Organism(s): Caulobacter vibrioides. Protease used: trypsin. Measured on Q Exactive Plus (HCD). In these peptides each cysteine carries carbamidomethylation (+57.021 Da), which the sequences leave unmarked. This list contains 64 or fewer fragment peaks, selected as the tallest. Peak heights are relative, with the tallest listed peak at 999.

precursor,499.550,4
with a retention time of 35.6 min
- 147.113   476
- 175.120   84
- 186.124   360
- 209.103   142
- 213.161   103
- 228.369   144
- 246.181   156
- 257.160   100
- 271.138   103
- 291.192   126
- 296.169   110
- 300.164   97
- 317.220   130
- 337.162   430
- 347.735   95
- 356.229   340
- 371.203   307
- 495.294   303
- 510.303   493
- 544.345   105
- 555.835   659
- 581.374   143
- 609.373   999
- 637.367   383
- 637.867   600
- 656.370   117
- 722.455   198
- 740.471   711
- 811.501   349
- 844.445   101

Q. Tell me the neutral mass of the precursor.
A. Neutral mass = 4 × (m/z − 1.00728) = 1994.171 Da.

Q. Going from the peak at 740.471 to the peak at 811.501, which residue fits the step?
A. The distance between the peaks is 71.030, which fits the residue mass of alanine (A), 71.037.

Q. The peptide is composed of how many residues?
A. The peptide has 21 residues.

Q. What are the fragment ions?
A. 147.11: y1 +K, 246.18: y2 +V, 317.22: y3 +A, 544.35: y5 +NI, 740.47: y7 +PV, 811.50: y8 +A, 555.84: y12(2+), 637.37: y13(2+) +Y, 257.16: b3 +AGK, 356.23: b4 +V, 510.30: b6 +PG, 609.37: b7 +V, 722.46: b8 +L, 581.37: a7, 495.29: p-NH3(4+), 186.12: int. GK, 213.16: int. VL, 300.16: int. GGGK, 637.87: y13(2+) M+1

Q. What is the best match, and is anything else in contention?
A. {"AGKVPGVLYGGGKAPVNIAVK": "high"}

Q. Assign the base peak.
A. For m/z 609.373, the assignment is b7: the first 7 residues (AGKVPGV), charge 1+.